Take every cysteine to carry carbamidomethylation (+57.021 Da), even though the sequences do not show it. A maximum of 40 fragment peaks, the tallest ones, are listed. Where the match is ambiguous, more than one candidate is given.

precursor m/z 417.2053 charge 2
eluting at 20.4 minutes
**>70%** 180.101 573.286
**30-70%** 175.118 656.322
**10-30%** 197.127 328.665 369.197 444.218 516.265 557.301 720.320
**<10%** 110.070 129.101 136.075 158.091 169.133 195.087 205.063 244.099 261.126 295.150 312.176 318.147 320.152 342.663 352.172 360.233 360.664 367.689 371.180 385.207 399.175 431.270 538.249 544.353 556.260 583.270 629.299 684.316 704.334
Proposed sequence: LM(ox)GFGHR
Estimated confidence: very strong
Lower-ranked matches: none found
Molecular formula: C36H56N12O9S | Protein: Citrate synthase (Fjoh_0367, A5FN11) | Location: 301-307 | Organism: Flavobacterium johnsoniae
Annotated peaks:
110.07 → imm H
158.09 → y1-NH3
175.12 → y1
195.09 → int. GH
197.13 → b2-CH4SO
205.06 → int. M(ox)G
261.13 → b2
295.15 → y2-NH3
312.18 → y2
318.15 → b3
328.67 → y6-CH4SO²⁺
352.17 → y3-NH3
360.66 → y6²⁺
369.20 → y3
385.21 → p-CH4SO²⁺
399.18 → int. GFGH
516.27 → y4
556.26 → y5-NH3
573.29 → y5
656.32 → y6-CH4SO
720.32 → y6
Another precursor seems to contribute: RATDLM(ox)LAGKR [z=3] - y3 360.23, y4 431.27, b4 444.22, y5 544.35, b5 557.30, b6 704.33

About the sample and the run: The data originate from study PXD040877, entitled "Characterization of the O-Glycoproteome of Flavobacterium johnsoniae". The sample under study is from Flavobacterium johnsoniae UW101. Experimental condition: strain: UW101; material: soluble fraction; extract: SDS-PAGE gel bands, trypsin digest. Digestion was done with trypsin. Mass spectrometer used: Orbitrap Fusion Lumos.